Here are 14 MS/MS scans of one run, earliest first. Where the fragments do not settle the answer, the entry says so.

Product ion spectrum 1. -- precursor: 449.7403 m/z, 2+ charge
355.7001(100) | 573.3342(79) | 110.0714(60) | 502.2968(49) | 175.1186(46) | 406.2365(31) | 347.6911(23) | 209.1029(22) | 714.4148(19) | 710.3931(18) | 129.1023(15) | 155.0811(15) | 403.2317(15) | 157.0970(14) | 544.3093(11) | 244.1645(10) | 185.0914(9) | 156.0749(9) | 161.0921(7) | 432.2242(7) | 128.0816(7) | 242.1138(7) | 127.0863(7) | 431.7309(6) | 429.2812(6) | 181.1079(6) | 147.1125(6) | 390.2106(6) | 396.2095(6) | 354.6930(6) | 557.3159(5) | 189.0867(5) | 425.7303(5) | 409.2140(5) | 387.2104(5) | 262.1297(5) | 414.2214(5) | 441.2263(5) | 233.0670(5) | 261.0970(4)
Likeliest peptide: unassigned
Precursor neutral mass: 897.466 Da

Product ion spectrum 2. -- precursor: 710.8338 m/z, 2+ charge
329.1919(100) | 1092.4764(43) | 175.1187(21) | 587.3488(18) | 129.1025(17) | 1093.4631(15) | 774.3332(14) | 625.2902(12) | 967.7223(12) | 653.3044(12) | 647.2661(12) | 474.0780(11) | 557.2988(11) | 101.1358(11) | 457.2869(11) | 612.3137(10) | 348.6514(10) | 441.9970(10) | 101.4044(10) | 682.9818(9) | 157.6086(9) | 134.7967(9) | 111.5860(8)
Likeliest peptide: KSSGSSLGGESDPGR [60%]
Precursor neutral mass: 1419.653 Da
Annotated peaks:
329.1919(100) <y3> | 1092.4764(43) <b12> | 175.1187(21) <y1> | 587.3488(18) <n/a> | 129.1025(17) <n/a> | 1093.4631(15) <n/a> | 774.3332(14) <y8> | 625.2902(12) <n/a> | 967.7223(12) <n/a> | 653.3044(12) <n/a> | 647.2661(12) <n/a> | 474.0780(11) <n/a> | 557.2988(11) <n/a> | 101.1358(11) <n/a> | 457.2869(11) <n/a> | 612.3137(10) <n/a> | 348.6514(10) <n/a> | 441.9970(10) <n/a> | 101.4044(10) <n/a> | 682.9818(9) <n/a> | 157.6086(9) <n/a> | 134.7967(9) <n/a> | 111.5860(8) <n/a>

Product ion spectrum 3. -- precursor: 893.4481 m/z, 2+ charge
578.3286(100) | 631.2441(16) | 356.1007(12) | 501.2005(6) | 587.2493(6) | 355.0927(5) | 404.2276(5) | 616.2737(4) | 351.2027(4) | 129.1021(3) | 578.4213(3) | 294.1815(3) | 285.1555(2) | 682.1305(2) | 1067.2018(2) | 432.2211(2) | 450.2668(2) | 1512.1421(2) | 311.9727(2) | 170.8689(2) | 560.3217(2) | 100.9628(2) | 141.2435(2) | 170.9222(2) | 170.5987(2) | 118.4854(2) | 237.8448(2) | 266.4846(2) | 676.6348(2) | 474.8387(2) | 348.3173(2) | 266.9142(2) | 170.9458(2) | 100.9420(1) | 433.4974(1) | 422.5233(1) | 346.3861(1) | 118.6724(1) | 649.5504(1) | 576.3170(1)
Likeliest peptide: no confident match
Precursor neutral mass: 1784.882 Da

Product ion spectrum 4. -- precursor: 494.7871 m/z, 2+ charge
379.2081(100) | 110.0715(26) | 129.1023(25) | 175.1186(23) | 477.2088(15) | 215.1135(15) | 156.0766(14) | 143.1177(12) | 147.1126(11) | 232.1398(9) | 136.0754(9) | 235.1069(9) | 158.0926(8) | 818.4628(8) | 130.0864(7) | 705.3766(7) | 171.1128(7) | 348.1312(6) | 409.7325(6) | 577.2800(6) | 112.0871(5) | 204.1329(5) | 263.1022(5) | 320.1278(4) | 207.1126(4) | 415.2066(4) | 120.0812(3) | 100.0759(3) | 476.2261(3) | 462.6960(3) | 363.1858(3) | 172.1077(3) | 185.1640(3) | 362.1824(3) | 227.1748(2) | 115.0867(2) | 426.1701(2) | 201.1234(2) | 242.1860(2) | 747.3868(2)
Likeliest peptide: AVIKVDSEK [90%]
Chemical formula: C43H77N11O15; Protein's organism: Marchantia polymorpha; Precursor neutral mass: 987.560 Da
Annotated peaks:
379.2081(100) <n/a> | 110.0715(26) <n/a> | 129.1023(25) <y1-H2O> | 175.1186(23) <n/a> | 477.2088(15) <n/a> | 215.1135(15) <n/a> | 156.0766(14) <n/a> | 143.1177(12) <a2> | 147.1126(11) <y1> | 232.1398(9) <n/a> | 136.0754(9) <n/a> | 235.1069(9) <n/a> | 158.0926(8) <n/a> | 818.4628(8) <y7> | 130.0864(7) <y1-NH3> | 705.3766(7) <y6> | 171.1128(7) <b2> | 348.1312(6) <n/a> | 409.7325(6) <y7(2+)> | 577.2800(6) <y5> | 112.0871(5) <n/a> | 204.1329(5) <n/a> | 263.1022(5) <n/a> | 320.1278(4) <n/a> | 207.1126(4) <n/a> | 415.2066(4) <n/a> | 120.0812(3) <n/a> | 100.0759(3) <n/a> | 476.2261(3) <n/a> | 462.6960(3) <n/a> | 363.1858(3) <y3> | 172.1077(3) <n/a> | 185.1640(3) <n/a> | 362.1824(3) <n/a> | 227.1748(2) <n/a> | 115.0867(2) <n/a> | 426.1701(2) <n/a> | 201.1234(2) <n/a> | 242.1860(2) <n/a> | 747.3868(2) <n/a>

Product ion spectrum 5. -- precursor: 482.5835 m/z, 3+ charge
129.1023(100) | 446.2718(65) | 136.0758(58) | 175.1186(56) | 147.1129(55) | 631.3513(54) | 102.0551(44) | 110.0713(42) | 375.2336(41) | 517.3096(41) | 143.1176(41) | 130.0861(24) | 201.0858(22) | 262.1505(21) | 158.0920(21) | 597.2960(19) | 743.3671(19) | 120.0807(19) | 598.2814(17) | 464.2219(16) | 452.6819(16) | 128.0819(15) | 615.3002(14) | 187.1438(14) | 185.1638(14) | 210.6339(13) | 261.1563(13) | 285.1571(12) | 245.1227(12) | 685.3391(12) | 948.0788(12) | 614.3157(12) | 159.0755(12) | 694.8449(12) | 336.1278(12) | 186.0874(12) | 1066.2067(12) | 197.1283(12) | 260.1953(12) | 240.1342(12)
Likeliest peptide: QKESAAAENAALSR [99%]
Chemical formula: C58H100N20O23; Protein's organism: Marchantia polymorpha; Precursor neutral mass: 1444.729 Da
Annotated peaks:
129.1023(100) <n/a> | 446.2718(65) <y4> | 136.0758(58) <n/a> | 175.1186(56) <y1> | 147.1129(55) <n/a> | 631.3513(54) <y6> | 102.0551(44) <imm E> | 110.0713(42) <n/a> | 375.2336(41) <y3> | 517.3096(41) <y5> | 143.1176(41) <n/a> | 130.0861(24) <n/a> | 201.0858(22) <internal AE> | 262.1505(21) <y2> | 158.0920(21) <y1-NH3> | 597.2960(19) <b6-H2O> | 743.3671(19) <y7-NH3> | 120.0807(19) <b2-H2O(2+)> | 598.2814(17) <b6-NH3> | 464.2219(16) <n/a> | 452.6819(16) <n/a> | 128.0819(15) <n/a> | 615.3002(14) <n/a> | 187.1438(14) <n/a> | 185.1638(14) <n/a> | 210.6339(13) <n/a> | 261.1563(13) <n/a> | 285.1571(12) <n/a> | 245.1227(12) <y2-NH3> | 685.3391(12) <n/a> | 948.0788(12) <n/a> | 614.3157(12) <n/a> | 159.0755(12) <internal SA> | 694.8449(12) <n/a> | 336.1278(12) <n/a> | 186.0874(12) <internal NA> | 1066.2067(12) <n/a> | 197.1283(12) <n/a> | 260.1953(12) <n/a> | 240.1342(12) <b2-NH3>

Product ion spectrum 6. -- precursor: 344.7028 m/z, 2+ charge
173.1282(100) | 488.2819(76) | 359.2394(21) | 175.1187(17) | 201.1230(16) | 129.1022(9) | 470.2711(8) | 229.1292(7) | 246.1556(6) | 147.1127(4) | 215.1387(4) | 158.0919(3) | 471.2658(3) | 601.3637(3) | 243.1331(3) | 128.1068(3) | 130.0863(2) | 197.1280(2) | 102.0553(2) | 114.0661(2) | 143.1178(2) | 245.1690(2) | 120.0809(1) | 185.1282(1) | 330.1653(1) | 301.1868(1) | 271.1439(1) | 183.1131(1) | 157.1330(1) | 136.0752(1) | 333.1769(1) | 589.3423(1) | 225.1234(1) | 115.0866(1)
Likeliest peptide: unidentified
Precursor neutral mass: 687.391 Da

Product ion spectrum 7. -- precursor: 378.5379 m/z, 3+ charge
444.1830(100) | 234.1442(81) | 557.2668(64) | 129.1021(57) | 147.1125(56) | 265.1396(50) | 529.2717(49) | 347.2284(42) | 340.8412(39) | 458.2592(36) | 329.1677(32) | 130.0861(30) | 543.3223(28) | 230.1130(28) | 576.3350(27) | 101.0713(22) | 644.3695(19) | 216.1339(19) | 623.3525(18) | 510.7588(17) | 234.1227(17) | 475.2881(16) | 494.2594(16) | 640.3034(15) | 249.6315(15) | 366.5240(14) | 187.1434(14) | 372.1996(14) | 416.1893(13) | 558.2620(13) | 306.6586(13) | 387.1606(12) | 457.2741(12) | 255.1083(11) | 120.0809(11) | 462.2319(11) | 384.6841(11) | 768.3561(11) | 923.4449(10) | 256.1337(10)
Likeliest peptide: DRDGLTQLSK at M+1 [90%]
Chemical formula: C46H81N15O18; Precursor neutral mass: 1132.592 Da (M+1 peak)
Annotated peaks:
444.1830(100) <b4> | 234.1442(81) <y2> | 557.2668(64) <b5> | 129.1021(57) <y1-H2O> | 147.1125(56) <y1> | 265.1396(50) <n/a> | 529.2717(49) <a5> | 347.2284(42) <y3> | 340.8412(39) <n/a> | 458.2592(36) <y4-NH3> | 329.1677(32) <n/a> | 130.0861(30) <y1-NH3> | 543.3223(28) <n/a> | 230.1130(28) <internal TQ> | 576.3350(27) <y5> | 101.0713(22) <imm Q> | 644.3695(19) <n/a> | 216.1339(19) <y2-H2O> | 623.3525(18) <n/a> | 510.7588(17) <n/a> | 234.1227(17) <n/a> | 475.2881(16) <y4> | 494.2594(16) <n/a> | 640.3034(15) <b6-H2O> | 249.6315(15) <n/a> | 366.5240(14) <n/a> | 187.1434(14) <n/a> | 372.1996(14) <p-H2O(3+)> | 416.1893(13) <a4> | 558.2620(13) <n/a> | 306.6586(13) <n/a> | 387.1606(12) <b3> | 457.2741(12) <y4-H2O> | 255.1083(11) <b2-NH3> | 120.0809(11) <n/a> | 462.2319(11) <n/a> | 384.6841(11) <b7-H2O(2+)> | 768.3561(11) <b7-H2O> | 923.4449(10) <n/a> | 256.1337(10) <n/a>

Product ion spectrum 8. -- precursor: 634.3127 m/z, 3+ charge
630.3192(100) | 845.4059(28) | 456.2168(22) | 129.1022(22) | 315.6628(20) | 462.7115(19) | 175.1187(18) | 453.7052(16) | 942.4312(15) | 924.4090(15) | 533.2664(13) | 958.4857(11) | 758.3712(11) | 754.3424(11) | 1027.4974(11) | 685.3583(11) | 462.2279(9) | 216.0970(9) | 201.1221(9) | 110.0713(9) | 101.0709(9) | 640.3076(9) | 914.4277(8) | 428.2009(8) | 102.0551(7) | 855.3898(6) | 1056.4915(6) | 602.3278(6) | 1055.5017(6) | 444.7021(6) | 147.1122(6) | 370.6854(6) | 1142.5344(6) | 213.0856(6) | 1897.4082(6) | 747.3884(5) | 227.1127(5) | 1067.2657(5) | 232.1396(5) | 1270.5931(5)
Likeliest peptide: no peptide assigned
Precursor neutral mass: 1899.916 Da

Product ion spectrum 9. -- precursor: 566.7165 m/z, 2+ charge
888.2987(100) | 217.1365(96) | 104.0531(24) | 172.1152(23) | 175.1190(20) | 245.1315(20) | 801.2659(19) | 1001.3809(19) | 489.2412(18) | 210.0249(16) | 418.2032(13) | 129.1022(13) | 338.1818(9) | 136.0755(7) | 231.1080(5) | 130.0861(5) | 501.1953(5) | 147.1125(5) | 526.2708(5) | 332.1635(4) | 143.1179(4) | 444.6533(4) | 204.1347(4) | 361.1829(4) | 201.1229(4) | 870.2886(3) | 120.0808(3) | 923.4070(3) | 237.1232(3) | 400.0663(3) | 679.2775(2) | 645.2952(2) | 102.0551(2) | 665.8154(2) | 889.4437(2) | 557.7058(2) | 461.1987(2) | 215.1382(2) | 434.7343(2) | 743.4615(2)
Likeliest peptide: unassigned
Precursor neutral mass: 1131.418 Da

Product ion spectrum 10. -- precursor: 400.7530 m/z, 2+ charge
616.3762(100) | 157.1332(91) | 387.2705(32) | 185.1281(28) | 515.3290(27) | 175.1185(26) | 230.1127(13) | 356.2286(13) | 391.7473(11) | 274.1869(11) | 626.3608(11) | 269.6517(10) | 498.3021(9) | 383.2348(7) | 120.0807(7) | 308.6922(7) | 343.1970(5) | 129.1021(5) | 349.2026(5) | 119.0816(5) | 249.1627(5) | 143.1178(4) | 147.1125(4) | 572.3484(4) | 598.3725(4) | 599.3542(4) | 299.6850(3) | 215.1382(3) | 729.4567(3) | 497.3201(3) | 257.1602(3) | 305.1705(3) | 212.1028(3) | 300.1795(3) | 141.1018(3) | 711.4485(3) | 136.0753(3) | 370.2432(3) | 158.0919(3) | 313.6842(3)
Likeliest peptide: ALTQLVR [98%]
Chemical formula: C35H65N11O10; Precursor neutral mass: 799.491 Da
Annotated peaks:
616.3762(100) <y5> | 157.1332(91) <a2> | 387.2705(32) <y3> | 185.1281(28) <b2> | 515.3290(27) <y4> | 175.1185(26) <y1> | 230.1127(13) <internal TQ> | 356.2286(13) <y6-H2O(2+)> | 391.7473(11) <p-H2O(2+)> | 274.1869(11) <y2> | 626.3608(11) <n/a> | 269.6517(10) <n/a> | 498.3021(9) <y4-NH3> | 383.2348(7) <n/a> | 120.0807(7) <n/a> | 308.6922(7) <y5(2+)> | 343.1970(5) <internal LTQ> | 129.1021(5) <n/a> | 349.2026(5) <n/a> | 119.0816(5) <n/a> | 249.1627(5) <n/a> | 143.1178(4) <n/a> | 147.1125(4) <n/a> | 572.3484(4) <n/a> | 598.3725(4) <n/a> | 599.3542(4) <y5-NH3> | 299.6850(3) <y5-H2O(2+)> | 215.1382(3) <internal LT> | 729.4567(3) <y6> | 497.3201(3) <y4-H2O> | 257.1602(3) <y2-NH3> | 305.1705(3) <n/a> | 212.1028(3) <internal TQ-H2O> | 300.1795(3) <y5-NH3(2+)> | 141.1018(3) <n/a> | 711.4485(3) <y6-H2O> | 136.0753(3) <n/a> | 370.2432(3) <y3-NH3> | 158.0919(3) <y1-NH3> | 313.6842(3) <n/a>

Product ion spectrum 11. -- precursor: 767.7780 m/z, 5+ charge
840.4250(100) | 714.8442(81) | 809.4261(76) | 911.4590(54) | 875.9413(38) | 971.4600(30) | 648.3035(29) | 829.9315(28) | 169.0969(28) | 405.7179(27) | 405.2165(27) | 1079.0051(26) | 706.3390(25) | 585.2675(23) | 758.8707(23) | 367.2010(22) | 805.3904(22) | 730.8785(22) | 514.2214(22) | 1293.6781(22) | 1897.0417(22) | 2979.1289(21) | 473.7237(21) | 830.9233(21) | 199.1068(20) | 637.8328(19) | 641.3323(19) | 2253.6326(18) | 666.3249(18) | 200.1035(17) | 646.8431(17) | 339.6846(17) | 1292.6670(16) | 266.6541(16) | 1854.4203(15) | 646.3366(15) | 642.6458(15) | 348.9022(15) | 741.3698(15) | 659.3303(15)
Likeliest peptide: unknown
Precursor neutral mass: 3833.854 Da

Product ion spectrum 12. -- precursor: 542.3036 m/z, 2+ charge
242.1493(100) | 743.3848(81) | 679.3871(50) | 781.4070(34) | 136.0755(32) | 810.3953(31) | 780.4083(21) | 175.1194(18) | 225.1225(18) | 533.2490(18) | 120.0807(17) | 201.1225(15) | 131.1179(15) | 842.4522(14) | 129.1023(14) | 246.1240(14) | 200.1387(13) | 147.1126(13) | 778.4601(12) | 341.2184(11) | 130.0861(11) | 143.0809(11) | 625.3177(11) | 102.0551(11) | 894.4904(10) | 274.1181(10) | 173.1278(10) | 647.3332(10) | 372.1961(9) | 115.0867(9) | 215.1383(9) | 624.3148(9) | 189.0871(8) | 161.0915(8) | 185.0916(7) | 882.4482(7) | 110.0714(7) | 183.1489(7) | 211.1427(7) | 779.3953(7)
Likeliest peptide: LQVPIPM(ox)NR [65%]
Precursor neutral mass: 1082.593 Da
Annotated peaks:
242.1493(100) <b2> | 743.3848(81) <y6> | 679.3871(50) <y6-CH4SO> | 781.4070(34) <n/a> | 136.0755(32) <n/a> | 810.3953(31) <n/a> | 780.4083(21) <n/a> | 175.1194(18) <y1> | 225.1225(18) <b2-NH3> | 533.2490(18) <y4> | 120.0807(17) <n/a> | 201.1225(15) <n/a> | 131.1179(15) <n/a> | 842.4522(14) <y7> | 129.1023(14) <n/a> | 246.1240(14) <n/a> | 200.1387(13) <n/a> | 147.1126(13) <n/a> | 778.4601(12) <y7-CH4SO> | 341.2184(11) <b3> | 130.0861(11) <n/a> | 143.0809(11) <n/a> | 625.3177(11) <n/a> | 102.0551(11) <n/a> | 894.4904(10) <n/a> | 274.1181(10) <n/a> | 173.1278(10) <n/a> | 647.3332(10) <n/a> | 372.1961(9) <y6(2+)> | 115.0867(9) <n/a> | 215.1383(9) <n/a> | 624.3148(9) <n/a> | 189.0871(8) <n/a> | 161.0915(8) <n/a> | 185.0916(7) <n/a> | 882.4482(7) <n/a> | 110.0714(7) <n/a> | 183.1489(7) <n/a> | 211.1427(7) <n/a> | 779.3953(7) <n/a>

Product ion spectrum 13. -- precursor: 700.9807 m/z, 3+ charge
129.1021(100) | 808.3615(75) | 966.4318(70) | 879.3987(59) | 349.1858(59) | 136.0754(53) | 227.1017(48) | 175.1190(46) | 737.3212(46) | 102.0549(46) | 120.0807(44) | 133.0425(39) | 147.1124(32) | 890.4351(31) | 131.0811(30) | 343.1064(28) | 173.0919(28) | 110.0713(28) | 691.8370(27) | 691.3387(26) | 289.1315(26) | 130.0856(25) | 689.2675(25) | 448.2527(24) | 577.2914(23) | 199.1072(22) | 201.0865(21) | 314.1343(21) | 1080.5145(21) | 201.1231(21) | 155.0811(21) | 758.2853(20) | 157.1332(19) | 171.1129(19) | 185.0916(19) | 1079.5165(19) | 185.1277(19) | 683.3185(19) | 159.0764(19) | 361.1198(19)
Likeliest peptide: no reliable match
Precursor neutral mass: 2099.920 Da

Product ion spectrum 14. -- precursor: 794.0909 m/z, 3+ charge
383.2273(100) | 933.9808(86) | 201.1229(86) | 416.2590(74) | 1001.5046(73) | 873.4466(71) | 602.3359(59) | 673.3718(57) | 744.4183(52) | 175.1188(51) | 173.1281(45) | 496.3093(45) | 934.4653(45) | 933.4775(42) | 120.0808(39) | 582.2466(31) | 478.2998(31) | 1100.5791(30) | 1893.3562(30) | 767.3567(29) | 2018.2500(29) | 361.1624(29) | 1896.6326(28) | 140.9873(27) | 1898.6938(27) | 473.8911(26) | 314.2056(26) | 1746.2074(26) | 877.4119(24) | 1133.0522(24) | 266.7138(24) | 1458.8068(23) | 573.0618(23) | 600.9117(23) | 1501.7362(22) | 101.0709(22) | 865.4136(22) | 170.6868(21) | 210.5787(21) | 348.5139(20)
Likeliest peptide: unassigned
Precursor neutral mass: 2379.251 Da

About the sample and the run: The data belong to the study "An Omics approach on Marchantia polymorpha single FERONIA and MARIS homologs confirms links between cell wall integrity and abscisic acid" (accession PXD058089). The sample material stems from Marchantia polymorpha. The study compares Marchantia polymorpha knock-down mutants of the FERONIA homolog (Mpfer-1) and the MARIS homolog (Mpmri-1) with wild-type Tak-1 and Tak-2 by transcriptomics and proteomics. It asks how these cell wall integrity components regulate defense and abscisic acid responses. The sample: run type: fraction series; material: thallus with rhizoids; pooled conditions: Tak-1, Tak-2, Mpfer-1, Mpmri-1; extract: strong cation exchange fractionation; fraction: SCX fraction 7. Peptides were produced with trypsin as the protease. Which instrument and fragmentation? Q Exactive Plus and HCD.